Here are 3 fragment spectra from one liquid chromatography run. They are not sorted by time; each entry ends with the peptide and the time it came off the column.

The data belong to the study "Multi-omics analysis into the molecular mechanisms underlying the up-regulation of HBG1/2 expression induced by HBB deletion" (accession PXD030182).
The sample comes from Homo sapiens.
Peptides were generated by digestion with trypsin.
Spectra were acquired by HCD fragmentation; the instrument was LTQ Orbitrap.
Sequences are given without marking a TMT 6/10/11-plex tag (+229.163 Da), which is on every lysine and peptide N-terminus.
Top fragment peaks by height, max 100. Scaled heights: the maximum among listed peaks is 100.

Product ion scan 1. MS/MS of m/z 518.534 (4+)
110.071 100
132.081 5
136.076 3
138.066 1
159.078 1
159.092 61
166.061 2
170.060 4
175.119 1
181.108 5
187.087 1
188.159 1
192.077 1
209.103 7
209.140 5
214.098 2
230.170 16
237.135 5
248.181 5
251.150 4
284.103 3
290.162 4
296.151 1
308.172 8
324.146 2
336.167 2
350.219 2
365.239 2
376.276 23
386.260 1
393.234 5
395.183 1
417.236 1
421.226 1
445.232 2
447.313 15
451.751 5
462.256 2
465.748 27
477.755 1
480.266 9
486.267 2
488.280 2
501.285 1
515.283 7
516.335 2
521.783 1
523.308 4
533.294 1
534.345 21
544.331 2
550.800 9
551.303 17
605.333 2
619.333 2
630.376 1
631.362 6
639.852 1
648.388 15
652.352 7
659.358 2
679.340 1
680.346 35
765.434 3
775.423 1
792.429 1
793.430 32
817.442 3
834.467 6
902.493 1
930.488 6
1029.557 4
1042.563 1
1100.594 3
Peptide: YSAELHVAHWNSAK
Match confidence: secure, 99%
Assignments:
| m/z | ion |
|---|---|
| 376.276 | y1 |
| 447.313 | y2 |
| 534.345 | y3 |
| 648.388 | y4 |
| 834.467 | y5 |
| 486.267 | y6 2+ |
| 1042.563 | y7 |
| 521.783 | y7 2+ |
| 639.852 | y9 2+ |
| 393.234 | b1 |
| 480.266 | b2 |
| 551.303 | b3 |
| 680.346 | b4 |
| 793.430 | b5 |
| 930.488 | b6 |
| 465.748 | b6 2+ |
| 1029.557 | b7 |
| 515.283 | b7 2+ |
| 1100.594 | b8 |
| 550.800 | b8 2+ |
| 619.333 | b9 2+ |
| 516.335 | y3-H2O |
| 630.376 | y4-H2O |
| 631.362 | y4-NH3 |
| 817.442 | y5-NH3 |
| 477.755 | y6-NH3 2+ |
| 462.256 | b2-H2O |
| 533.294 | b3-H2O |
| 775.423 | b5-H2O |
| 365.239 | a1 |
| 523.308 | a3 |
| 652.352 | a4 |
| 765.434 | a5 |
| 902.493 | a6 |
| 159.078 | int SA |
| 181.108 | int AH-CO |
| 209.103 | int AH |
| 209.140 | int HV-CO |
| 237.135 | int HV |
| 251.150 | int LH |
| 296.151 | int HW-CO |
| 308.172 | int HVA |
| 324.146 | int HW |
| 350.219 | int LHV |
| 395.183 | int AHW |
| 445.232 | int HVAH |
| 110.071 | imm(H) |
| 136.076 | imm(Y) |
| 159.092 | imm(W) |
| 230.170 | whole tag |
RT (min): 62.6

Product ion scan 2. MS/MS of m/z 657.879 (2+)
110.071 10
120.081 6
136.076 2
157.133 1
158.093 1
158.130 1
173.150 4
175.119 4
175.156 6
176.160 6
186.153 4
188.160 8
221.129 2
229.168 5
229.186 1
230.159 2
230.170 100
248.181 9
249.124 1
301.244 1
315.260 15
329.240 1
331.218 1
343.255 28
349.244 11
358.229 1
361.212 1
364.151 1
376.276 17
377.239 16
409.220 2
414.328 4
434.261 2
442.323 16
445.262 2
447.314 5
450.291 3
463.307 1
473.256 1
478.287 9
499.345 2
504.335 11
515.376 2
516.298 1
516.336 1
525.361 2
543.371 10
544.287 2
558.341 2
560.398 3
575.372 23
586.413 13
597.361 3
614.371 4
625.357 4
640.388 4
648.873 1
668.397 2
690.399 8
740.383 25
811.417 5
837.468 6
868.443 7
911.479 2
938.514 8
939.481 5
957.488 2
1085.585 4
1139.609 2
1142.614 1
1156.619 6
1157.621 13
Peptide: FTFDAGAK
Match confidence: secure, 99%
Assignments:
| m/z | ion |
|---|---|
| 376.276 | y1 |
| 447.314 | y2 |
| 504.335 | y3 |
| 575.372 | y4 |
| 690.399 | y5 |
| 837.468 | y6 |
| 938.514 | y7 |
| 377.239 | b1 |
| 478.287 | b2 |
| 625.357 | b3 |
| 740.383 | b4 |
| 811.417 | b5 |
| 868.443 | b6 |
| 939.481 | b7 |
| 558.341 | y4-NH3 |
| 349.244 | a1 |
| 450.291 | a2 |
| 597.361 | a3 |
| 911.479 | a7 |
| 648.873 | precursor-H2O 2+ |
| 364.151 | int TFD |
| 120.081 | imm(F) |
| 230.170 | whole tag |
RT (min): 77.2

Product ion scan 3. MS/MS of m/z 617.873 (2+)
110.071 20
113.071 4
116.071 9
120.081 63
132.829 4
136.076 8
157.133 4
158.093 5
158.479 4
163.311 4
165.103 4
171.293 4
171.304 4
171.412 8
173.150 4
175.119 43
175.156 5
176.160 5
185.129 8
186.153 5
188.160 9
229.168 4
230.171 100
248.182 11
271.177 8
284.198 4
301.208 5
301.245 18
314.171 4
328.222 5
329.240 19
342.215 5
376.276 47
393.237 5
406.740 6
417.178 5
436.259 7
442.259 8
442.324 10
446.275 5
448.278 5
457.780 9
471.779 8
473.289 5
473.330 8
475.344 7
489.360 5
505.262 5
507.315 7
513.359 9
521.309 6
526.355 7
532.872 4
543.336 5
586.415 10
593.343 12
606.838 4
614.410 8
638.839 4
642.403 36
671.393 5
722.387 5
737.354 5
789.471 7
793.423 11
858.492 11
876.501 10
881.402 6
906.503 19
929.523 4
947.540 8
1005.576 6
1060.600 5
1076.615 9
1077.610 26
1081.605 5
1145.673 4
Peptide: VLAEFSAIR
Match confidence: secure, 99%
Assignments:
| m/z | ion |
|---|---|
| 175.119 | y1 |
| 446.275 | y4 |
| 593.343 | y5 |
| 722.387 | y6 |
| 793.423 | y7 |
| 906.503 | y8 |
| 329.240 | b1 |
| 442.324 | b2 |
| 513.359 | b3 |
| 642.403 | b4 |
| 789.471 | b5 |
| 876.501 | b6 |
| 947.540 | b7 |
| 158.093 | y1-NH3 |
| 271.177 | y2-NH3 |
| 342.215 | y3-NH3 |
| 858.492 | b6-H2O |
| 929.523 | b7-H2O |
| 301.245 | a1 |
| 614.410 | a4 |
| 314.171 | int LAE |
| 120.081 | imm(F) |
| 230.171 | whole tag |
RT (min): 94.2